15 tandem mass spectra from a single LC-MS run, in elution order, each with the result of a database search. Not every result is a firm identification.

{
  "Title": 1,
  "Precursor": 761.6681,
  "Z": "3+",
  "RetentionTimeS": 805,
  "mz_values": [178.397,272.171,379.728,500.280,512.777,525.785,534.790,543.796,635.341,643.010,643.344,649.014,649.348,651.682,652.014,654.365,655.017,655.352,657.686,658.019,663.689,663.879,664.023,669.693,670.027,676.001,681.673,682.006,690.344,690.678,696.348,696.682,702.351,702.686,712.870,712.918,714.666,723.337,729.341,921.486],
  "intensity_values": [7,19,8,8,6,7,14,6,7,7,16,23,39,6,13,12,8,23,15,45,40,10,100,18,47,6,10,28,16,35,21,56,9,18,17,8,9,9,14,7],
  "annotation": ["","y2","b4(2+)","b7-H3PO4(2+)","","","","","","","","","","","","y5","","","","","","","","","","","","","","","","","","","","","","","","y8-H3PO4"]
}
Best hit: [TMTpro]-RPAEATS[Phospho]S[Phospho]PTS[Phospho]PERPR, 40% or [TMTpro]-RPAEAT[Phospho]SS[Phospho]PTS[Phospho]PERPR, 15% or [TMTpro]-RPAEATS[Phospho]S[Phospho]PT[Phospho]SPERPR, 5% or [TMTpro]-RPAEATS[Phospho]SPT[Phospho]S[Phospho]PERPR, 5% or anything else, 35%

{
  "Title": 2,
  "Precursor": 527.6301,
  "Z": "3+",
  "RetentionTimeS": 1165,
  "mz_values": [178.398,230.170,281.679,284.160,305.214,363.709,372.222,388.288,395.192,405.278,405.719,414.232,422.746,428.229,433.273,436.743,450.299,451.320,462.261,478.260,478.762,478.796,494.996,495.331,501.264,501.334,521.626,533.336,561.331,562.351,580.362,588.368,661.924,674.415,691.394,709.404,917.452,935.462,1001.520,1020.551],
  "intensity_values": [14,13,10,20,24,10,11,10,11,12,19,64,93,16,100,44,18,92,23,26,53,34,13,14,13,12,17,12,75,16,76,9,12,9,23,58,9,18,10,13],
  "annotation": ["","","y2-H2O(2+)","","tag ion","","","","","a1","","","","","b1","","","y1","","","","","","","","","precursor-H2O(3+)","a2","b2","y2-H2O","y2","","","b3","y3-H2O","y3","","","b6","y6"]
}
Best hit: [TMTpro]-QQLS[Dehydrated]EEEK[TMTpro], 90%

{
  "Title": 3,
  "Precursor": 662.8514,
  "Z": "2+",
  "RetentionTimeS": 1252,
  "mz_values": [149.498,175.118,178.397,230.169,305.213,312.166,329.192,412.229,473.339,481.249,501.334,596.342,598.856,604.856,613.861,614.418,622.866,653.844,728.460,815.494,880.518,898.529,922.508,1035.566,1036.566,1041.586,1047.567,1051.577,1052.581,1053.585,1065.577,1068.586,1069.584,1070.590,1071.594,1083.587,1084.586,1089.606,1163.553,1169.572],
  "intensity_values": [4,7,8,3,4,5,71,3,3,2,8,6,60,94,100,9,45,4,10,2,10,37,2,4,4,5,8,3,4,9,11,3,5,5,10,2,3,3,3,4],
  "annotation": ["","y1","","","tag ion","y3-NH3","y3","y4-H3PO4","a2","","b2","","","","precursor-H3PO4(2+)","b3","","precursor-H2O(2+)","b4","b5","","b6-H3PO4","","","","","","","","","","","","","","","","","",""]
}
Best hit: [TMTpro]-PVINST[Phospho]PGR, 99%

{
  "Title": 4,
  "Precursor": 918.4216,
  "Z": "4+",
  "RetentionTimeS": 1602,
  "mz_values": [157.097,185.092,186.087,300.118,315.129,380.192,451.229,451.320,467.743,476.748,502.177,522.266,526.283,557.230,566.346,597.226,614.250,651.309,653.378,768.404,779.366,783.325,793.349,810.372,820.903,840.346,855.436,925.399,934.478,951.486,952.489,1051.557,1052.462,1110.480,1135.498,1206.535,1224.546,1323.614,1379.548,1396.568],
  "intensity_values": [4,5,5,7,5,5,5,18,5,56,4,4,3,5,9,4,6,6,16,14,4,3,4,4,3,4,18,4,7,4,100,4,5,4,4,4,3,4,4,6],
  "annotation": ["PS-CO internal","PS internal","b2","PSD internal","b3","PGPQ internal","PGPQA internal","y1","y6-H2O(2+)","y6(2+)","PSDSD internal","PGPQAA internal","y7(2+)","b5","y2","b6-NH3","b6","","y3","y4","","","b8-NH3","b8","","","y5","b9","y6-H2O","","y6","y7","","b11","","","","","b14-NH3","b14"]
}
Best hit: NAEQNGPVDGQGDNPGPQAAEQGTDTAVPSDSDK[TMTpro], 90%

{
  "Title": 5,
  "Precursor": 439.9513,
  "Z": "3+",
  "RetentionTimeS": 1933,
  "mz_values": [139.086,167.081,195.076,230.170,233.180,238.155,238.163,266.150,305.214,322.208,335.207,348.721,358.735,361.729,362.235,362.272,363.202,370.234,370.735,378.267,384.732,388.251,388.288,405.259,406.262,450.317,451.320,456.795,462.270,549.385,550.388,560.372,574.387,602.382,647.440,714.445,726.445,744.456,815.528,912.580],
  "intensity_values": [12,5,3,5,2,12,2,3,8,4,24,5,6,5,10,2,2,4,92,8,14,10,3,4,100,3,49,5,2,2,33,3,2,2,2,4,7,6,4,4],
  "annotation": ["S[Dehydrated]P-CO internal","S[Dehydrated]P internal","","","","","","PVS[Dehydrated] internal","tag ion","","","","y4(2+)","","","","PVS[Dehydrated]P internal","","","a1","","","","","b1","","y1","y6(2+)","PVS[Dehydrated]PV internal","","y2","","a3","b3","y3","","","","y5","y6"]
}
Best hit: [TMTpro]-TPVS[Dehydrated]PVK[TMTpro], 90%

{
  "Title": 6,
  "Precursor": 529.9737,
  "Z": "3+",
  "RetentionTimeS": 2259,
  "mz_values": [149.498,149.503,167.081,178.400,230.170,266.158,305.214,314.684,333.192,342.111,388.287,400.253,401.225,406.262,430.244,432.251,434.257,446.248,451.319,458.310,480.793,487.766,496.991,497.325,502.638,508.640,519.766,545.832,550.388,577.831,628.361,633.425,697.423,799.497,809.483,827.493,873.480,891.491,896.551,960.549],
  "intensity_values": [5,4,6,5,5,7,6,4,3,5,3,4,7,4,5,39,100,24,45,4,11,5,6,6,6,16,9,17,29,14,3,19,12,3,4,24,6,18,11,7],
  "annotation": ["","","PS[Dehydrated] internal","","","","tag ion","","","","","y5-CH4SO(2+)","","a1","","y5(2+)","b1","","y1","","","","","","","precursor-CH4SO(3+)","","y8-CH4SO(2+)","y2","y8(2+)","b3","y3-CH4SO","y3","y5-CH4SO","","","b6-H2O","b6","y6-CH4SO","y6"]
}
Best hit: [TMTpro]-EPPPS[Dehydrated]PM[Oxidation]VK[TMTpro], 85% or anything else, 15%

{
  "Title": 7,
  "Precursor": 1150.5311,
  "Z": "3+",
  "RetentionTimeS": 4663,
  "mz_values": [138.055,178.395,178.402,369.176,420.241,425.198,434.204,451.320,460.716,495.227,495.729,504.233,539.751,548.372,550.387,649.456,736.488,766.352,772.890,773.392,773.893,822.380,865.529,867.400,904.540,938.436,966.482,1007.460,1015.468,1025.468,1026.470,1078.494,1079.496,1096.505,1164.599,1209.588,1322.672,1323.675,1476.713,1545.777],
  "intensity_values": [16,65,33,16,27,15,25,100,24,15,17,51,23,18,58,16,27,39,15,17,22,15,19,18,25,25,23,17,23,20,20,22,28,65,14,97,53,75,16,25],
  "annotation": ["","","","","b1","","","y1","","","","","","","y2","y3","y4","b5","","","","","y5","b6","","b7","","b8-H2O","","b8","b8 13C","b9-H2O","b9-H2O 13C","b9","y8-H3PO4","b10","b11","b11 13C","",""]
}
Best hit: [TMTpro]-DSGSDTASAIIPSTT[Phospho]PSVDS[Phospho]DDESVVK[TMTpro] at M+1, 40% or [TMTpro]-DSGSDTASAIIPSTTPS[Phospho]VDS[Phospho]DDESVVK[TMTpro] at M+1, 25% or [TMTpro]-DSGSDTASAIIPS[Phospho]TTPSVDS[Phospho]DDESVVK[TMTpro] at M+1, 20% or [TMTpro]-DSGSDTASAIIPST[Phospho]TPSVDS[Phospho]DDESVVK[TMTpro] at M+1, 10%

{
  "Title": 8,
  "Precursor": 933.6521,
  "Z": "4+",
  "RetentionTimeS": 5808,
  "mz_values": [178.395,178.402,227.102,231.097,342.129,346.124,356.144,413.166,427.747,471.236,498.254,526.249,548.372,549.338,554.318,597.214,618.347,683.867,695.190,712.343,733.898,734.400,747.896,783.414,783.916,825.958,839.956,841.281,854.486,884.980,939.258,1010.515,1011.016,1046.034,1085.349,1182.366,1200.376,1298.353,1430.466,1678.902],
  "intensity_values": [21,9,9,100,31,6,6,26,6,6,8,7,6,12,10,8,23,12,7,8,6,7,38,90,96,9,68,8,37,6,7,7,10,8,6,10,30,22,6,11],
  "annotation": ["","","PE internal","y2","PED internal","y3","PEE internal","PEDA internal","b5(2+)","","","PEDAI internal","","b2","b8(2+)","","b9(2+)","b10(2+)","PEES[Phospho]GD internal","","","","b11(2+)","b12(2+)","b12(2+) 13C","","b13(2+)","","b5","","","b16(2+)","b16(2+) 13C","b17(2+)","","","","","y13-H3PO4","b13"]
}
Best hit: [TMTpro]-MLPHAPGVQMQAIPEDAIPEES[Phospho]GDEDEDDPD, 90%

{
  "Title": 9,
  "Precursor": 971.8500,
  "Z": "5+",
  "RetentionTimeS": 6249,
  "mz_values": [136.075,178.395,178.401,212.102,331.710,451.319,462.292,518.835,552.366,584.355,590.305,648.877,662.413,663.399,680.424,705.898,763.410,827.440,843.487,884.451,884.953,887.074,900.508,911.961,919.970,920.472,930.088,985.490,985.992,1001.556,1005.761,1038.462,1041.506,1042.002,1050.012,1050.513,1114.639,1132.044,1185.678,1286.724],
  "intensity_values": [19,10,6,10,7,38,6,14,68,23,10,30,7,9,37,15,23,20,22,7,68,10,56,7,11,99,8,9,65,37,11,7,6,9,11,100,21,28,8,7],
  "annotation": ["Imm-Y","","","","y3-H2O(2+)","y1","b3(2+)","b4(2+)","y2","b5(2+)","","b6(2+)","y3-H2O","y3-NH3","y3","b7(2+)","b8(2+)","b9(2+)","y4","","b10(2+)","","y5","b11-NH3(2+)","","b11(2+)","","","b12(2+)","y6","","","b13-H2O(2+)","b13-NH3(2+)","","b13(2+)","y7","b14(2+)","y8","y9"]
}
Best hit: [TMTpro]-K[TMTpro]GELMENDQDAMEYS[Phospho]S[Phospho]EEEEVDLQTALTGYQTK[TMTpro] at M+1, 80% or [TMTpro]-K[TMTpro]GELMENDQDAMEYSS[Phospho]EEEEVDLQT[Phospho]ALTGYQTK[TMTpro] at M+1, 5%

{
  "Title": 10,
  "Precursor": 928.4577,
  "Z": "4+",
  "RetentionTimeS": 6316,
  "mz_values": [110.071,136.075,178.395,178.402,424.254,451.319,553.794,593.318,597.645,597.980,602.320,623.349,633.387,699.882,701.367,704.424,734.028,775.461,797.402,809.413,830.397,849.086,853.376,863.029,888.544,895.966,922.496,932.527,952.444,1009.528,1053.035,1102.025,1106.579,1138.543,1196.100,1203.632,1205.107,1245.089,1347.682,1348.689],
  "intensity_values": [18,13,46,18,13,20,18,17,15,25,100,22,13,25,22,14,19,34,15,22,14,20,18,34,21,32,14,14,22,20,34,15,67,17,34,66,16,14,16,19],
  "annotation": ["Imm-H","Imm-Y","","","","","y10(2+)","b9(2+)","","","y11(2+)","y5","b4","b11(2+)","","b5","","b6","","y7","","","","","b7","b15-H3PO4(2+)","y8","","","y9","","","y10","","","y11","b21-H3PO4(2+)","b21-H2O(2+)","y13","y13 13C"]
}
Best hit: [TMTpro]-GSALAALHC[Carbamidomethyl]GRPPES[Phospho]PVN[Deamidated]YGSPPSIADTLFSR at M+1, 65% or [TMTpro]-GSALAALHC[Carbamidomethyl]GRPPES[Phospho]PVNYGSPPSIADTLFSR at M+2, 20%

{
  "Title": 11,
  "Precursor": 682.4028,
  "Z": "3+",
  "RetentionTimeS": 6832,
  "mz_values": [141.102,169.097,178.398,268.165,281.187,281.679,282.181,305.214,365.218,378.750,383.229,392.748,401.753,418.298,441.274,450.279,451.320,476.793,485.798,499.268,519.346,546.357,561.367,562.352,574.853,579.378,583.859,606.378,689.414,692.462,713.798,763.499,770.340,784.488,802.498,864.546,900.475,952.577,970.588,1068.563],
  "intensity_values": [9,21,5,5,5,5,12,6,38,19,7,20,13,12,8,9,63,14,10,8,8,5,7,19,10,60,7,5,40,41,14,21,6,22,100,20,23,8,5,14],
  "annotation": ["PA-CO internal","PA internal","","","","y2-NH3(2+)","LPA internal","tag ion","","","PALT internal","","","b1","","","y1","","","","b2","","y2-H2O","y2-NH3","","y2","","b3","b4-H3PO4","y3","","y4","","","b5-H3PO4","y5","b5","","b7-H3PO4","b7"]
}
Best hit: [TMTpro]-LTST[Phospho]LPALTALQK[TMTpro], 90% or [TMTpro]-LTS[Phospho]TLPALTALQK[TMTpro], 5%

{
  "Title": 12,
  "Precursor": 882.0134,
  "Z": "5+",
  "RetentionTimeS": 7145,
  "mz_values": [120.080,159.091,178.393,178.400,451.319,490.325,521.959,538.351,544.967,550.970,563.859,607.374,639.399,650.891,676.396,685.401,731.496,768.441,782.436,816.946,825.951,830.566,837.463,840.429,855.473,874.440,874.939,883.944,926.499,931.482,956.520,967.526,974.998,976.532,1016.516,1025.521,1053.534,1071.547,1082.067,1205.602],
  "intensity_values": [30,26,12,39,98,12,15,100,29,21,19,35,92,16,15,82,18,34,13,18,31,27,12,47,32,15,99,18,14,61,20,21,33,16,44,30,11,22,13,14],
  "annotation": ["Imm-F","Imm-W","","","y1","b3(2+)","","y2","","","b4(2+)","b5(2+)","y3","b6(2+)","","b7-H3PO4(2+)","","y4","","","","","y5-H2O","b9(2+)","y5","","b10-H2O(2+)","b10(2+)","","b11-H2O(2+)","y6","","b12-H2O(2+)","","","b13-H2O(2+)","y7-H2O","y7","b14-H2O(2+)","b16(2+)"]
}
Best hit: [TMTpro]-K[TMTpro]LEFSSS[Phospho]PDSLSTINDWDDMDDFDTSETSK[TMTpro] at M+1, 90% or [TMTpro]-K[TMTpro]LEFSSS[Phospho]PDSLSTIN[Deamidated]DWDDMDDFDTSETSK[TMTpro], 5%

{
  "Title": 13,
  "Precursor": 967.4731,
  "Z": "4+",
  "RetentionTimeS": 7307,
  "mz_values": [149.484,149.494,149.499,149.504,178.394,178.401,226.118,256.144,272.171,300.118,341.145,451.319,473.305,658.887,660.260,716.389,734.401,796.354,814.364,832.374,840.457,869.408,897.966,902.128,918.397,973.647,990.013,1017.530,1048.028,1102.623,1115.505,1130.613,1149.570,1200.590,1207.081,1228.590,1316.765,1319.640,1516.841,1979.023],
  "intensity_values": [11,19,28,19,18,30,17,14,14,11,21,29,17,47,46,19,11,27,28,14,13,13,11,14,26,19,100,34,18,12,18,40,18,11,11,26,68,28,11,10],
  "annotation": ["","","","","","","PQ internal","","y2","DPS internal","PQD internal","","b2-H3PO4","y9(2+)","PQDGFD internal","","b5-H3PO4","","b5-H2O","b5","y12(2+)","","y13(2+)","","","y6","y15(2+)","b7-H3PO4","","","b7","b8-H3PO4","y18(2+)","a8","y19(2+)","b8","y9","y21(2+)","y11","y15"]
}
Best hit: [TMTpro]-S[Phospho]VSSSPWLPQDGFDPSDYAEPMDAVVK[TMTpro]PR at M+1, 65% or [TMTpro]-SVS[Phospho]SSPWLPQDGFDPSDYAEPMDAVVK[TMTpro]PR at M+1, 15% or anything else, 20%

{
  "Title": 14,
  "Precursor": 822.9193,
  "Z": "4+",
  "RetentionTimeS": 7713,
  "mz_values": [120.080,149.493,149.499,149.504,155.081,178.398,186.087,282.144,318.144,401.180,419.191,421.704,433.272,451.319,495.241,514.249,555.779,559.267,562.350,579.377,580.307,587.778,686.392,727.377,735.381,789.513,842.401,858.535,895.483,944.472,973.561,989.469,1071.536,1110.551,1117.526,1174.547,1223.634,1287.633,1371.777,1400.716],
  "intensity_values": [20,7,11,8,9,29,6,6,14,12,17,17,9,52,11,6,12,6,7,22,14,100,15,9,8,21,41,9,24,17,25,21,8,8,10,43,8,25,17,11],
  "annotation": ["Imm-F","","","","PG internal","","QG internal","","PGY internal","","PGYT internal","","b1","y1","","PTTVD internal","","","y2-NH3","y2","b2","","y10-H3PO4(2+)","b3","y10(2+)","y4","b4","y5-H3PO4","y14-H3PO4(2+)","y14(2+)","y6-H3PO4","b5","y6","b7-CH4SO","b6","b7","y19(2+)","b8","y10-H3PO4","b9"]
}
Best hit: [TMTpro]-QM[Oxidation]FDFQGLIPGYTPTTVDS[Phospho]PLQK[TMTpro] at M+1, 99%

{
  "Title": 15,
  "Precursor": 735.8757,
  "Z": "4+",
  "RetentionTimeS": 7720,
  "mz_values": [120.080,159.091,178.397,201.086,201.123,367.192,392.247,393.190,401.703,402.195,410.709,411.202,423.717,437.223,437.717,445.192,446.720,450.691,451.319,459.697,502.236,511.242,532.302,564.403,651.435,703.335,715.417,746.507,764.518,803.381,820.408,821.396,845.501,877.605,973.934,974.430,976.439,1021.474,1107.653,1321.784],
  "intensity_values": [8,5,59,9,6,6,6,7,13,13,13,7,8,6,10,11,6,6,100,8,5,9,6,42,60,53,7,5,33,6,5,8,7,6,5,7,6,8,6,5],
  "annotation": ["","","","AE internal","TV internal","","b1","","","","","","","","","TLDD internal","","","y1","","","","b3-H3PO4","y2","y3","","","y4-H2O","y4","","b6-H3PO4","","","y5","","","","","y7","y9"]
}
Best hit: [TMTpro]-SAS[Phospho]SNSAEAGGDTVTLDDILSLK[TMTpro] at M+1, 65% or [TMTpro]-SASS[Phospho]NSAEAGGDTVTLDDILSLK[TMTpro] at M+1, 20% or anything else, 15%

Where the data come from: The sample under study is from Homo sapiens. Sample details: extract: phosphopeptide enrichment (Fe-NTA). The digest was prepared with trypsin. Setup: Orbitrap Fusion Lumos, HCD.